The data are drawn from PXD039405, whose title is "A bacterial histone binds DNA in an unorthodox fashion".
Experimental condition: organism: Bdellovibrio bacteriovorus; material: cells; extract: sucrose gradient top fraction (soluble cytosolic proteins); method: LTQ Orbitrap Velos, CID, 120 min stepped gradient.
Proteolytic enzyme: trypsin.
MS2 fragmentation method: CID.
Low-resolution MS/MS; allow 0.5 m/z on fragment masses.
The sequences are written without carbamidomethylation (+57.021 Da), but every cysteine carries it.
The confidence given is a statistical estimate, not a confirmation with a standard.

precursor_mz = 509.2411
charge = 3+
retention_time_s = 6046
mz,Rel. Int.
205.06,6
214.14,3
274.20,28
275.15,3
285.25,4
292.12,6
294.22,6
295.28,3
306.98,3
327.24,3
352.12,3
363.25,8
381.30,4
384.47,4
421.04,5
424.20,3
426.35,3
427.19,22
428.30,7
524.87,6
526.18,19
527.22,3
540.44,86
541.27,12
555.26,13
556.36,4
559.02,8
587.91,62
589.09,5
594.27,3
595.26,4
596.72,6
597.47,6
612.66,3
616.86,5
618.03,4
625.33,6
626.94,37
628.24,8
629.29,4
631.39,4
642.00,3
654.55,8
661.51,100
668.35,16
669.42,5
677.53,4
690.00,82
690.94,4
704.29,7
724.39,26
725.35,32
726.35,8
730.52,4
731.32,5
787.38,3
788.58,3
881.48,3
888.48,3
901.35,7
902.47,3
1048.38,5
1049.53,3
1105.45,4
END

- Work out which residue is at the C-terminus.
  R (arginine).

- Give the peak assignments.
  - 274.20: y2
- 704.29: y6
- 559.02: y9^2
- 587.91: y10^2
- 661.51: y11^2
- 690.00: y12^2
- 205.06: b2
- 352.12: b3
- 626.94: b11^2

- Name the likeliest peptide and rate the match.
  FGFGLYHDAEDVR (0.99)

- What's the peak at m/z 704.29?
  m/z 704.29, ion y6, the last 6 residues (DAEDVR), charge 1+.